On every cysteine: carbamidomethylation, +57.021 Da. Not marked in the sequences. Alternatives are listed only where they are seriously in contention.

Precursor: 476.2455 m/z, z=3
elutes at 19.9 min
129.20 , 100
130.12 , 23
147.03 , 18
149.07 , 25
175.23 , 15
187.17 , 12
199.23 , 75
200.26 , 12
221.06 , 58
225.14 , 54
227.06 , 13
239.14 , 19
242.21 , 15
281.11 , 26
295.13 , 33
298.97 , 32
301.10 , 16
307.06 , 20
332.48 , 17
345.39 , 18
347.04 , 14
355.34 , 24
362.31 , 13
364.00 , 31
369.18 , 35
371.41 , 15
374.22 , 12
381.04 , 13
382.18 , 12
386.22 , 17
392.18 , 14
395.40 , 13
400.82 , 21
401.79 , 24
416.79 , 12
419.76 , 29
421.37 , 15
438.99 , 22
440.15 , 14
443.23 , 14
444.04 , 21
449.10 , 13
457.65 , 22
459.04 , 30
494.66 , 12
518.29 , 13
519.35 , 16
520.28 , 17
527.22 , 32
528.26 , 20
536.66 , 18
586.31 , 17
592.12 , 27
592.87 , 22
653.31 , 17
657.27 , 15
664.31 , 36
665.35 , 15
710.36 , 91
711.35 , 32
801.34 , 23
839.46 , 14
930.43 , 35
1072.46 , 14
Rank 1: LIQGTIHHYGCK
Estimated confidence: 99%
Formula: C63H99N19O17S | Monoisotopic mass: 1425.7187 Da | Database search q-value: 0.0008 | Protein's organism: Homo sapiens | Specificity: one end was not made by the enzyme
Peak assignments: {"y1-H2O+": 129.20, "y1+": 147.03, "a2+": 199.23, "y2+": 307.06, "b3+ or b9+++": 355.34, "y3+": 364.00, "y7++": 457.65, "y4+": 527.22, "y9++": 536.66, "y11++": 657.27, "y5+": 664.31, "y5+ 13C": 665.35, "y6+": 801.34, "y9+": 1072.46}

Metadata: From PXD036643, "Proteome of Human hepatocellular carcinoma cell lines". The specimen is from Homo sapiens. Proteomic profiling of nine commonly used hepatocellular carcinoma cell lines, with each cell line's digest fractionated by high-pH reversed-phase chromatography into six fractions and analysed by data-dependent LC-MS/MS. The aim is a proteome overview of the cell lines and a spectral library for DIA quantification. The runs here are the six fractions of one replicate of the HCCLM3 cell line. Conditions of this sample: run type: fraction series; strain: HCCLM3; material: cultured cells; health: hepatocellular carcinoma; medium: DMEM with 10% fetal bovine serum; extract: whole-cell lysate tryptic peptides, high-pH reversed-phase fractionated; fraction: 5. The enzyme used for digestion was trypsin. Data were collected with HCD fragmentation on Q Exactive HF. Low-resolution MS/MS; allow 0.5 m/z on fragment masses.